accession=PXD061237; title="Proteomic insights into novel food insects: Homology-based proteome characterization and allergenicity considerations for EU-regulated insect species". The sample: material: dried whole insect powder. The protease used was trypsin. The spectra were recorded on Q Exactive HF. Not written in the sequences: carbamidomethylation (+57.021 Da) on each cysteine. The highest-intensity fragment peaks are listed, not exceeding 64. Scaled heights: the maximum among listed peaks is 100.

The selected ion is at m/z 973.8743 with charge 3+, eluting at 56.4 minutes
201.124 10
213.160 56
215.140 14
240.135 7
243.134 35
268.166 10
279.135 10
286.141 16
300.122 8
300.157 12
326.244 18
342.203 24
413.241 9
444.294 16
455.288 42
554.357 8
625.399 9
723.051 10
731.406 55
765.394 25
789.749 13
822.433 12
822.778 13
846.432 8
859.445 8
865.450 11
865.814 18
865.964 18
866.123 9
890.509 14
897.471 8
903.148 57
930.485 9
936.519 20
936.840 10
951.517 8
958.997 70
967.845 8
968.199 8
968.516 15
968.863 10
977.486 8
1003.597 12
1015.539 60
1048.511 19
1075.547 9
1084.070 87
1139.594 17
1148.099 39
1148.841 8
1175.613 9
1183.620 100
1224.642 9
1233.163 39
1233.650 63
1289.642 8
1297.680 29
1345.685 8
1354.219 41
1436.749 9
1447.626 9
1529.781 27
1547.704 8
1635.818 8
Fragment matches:
- b_2, 213.160
- internal TI, 215.140
- internal LE, 243.134
- internal EVA, 300.157
- b_3, 326.244
- internal VLE, 342.203
- internal LEVA, 413.241
- y_4, 444.294
- b_4, 455.288
- b_5, 554.357
- b_6, 625.399
- y_7, 731.406
- y_8, 846.432
- y_24(3+), 865.450
- y_16(2+), 865.964
- b_8, 890.509
- y_25(3+), 903.148
- y_17(2+), 930.485
- y_18(2+), 958.997
- p-NH3(3+), 968.199
- b_9, 1003.597
- y_19(2+), 1015.539
- y_10, 1048.511
- y_20-NH3(2+), 1075.547
- y_20(2+), 1084.070
- y_21-NH3(2+), 1139.594
- y_21(2+), 1148.099
- y_22(2+), 1183.620
- y_23-NH3(2+), 1224.642
- y_23(2+), 1233.163
- y_24(2+), 1297.680
- y_25(2+), 1354.219
Rank 1: LVLEVAQHLGENVVRTIAMDGTEGLVR, 99%
Elemental formula: C126H215N37O40S; Explained intensity: 70%; Bonds covered: 14 of 26; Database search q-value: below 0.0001; Protein match: ATP synthase subunit beta (A0A1P9FG40); Measured neutral mass: 2918.601 Da